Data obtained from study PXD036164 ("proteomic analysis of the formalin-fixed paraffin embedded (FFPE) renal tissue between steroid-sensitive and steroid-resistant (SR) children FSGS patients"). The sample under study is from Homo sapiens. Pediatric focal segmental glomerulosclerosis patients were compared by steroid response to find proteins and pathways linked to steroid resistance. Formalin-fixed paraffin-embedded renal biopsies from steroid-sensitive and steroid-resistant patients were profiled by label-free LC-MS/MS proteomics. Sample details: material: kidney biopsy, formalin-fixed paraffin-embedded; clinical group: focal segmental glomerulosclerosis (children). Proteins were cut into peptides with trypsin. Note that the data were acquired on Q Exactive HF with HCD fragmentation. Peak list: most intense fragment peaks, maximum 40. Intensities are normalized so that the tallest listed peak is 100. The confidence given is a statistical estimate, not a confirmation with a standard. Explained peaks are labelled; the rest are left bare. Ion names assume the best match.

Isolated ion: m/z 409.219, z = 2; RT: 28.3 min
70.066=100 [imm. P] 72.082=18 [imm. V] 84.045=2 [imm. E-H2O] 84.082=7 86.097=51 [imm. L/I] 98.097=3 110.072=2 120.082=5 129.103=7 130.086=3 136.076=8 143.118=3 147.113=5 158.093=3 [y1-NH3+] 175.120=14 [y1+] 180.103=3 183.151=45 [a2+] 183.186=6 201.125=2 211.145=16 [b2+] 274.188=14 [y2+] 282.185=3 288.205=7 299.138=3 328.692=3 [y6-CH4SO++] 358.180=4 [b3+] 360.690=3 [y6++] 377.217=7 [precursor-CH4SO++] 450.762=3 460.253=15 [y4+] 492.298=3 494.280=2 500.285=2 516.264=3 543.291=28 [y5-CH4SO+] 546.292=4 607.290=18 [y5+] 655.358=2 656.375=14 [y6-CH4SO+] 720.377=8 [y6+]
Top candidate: PLM[Oxidation]GEVR
Conf.: 98%
Modified residues: oxidation on M3 | Chemical formula: C34H60N10O11S | Intensity explained: 81% | Cleavages seen: 5 of 6 | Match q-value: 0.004 | From protein: Guanidino acid hydrolase, mitochondrial (AGMAT, Q9BSE5) | Residues: 257-263 | Organism: Homo sapiens